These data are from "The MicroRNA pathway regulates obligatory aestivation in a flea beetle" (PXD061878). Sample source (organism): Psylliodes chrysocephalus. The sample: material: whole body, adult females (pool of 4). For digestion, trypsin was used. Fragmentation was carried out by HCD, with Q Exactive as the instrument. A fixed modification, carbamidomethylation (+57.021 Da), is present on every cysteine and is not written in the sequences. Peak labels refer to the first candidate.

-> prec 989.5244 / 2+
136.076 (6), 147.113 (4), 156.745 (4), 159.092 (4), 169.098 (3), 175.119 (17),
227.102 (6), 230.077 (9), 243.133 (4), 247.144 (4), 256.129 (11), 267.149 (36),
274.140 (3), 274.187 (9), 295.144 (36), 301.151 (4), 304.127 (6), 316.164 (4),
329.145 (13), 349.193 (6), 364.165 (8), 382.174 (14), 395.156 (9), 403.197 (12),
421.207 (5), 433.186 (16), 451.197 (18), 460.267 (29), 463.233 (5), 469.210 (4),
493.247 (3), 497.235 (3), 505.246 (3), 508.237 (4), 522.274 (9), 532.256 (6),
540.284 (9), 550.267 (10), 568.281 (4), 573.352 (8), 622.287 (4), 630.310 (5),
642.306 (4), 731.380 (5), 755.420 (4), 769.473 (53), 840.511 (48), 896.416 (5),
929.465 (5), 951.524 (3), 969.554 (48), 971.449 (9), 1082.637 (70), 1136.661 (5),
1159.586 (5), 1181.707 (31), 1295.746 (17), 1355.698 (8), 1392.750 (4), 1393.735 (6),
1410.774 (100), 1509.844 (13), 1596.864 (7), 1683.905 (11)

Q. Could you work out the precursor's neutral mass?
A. That works out to 1977.034 Da: (m/z − 1.00728) × 2.

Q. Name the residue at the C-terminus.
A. Arginine, i.e. R.

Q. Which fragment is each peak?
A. y1 +R 175.119; y2 +V 274.187; y3 +W 460.267; y4 +I 573.352; y6 +PV 769.473; y7 +A 840.511; y8 +E 969.554; y9 +L 1082.637; y10 +V 1181.707; y11 +N 1295.746; y12 +N(deam) 1410.774; y13 +V 1509.844; y13^2+ 755.420; y14 +S 1596.864; y15 +S 1683.905; b2 +FF 295.144; b3 +S 382.174; b4 +S 469.210; b5 +V 568.281; b8 +N(deam)NV 896.416; b3-H2O 364.165; b4-H2O 451.197; b5-H2O 550.267; a2 267.149; a5 540.284; int. AP 169.098; int. N(deam)N 230.077; int. LE 243.133; int. SSV-H2O 256.129; int. SSV 274.140; int. VN(deam)N 329.145; int. FSSV 421.207; Imm-W 159.092

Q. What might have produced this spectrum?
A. FFSSVN(deam)NVLEAPVIWVR
How sure: 0.98

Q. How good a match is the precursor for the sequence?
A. The m/z calculates to 989.5253, so the error is -0.9 ppm.

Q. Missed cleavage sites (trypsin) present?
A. None were missed.

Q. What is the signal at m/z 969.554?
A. The ion observed at m/z 969.554 is y8. It represents the last 8 residues (EAPVIWVR), charge 1+.

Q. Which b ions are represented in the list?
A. b2, b3, b4, b5 and b8.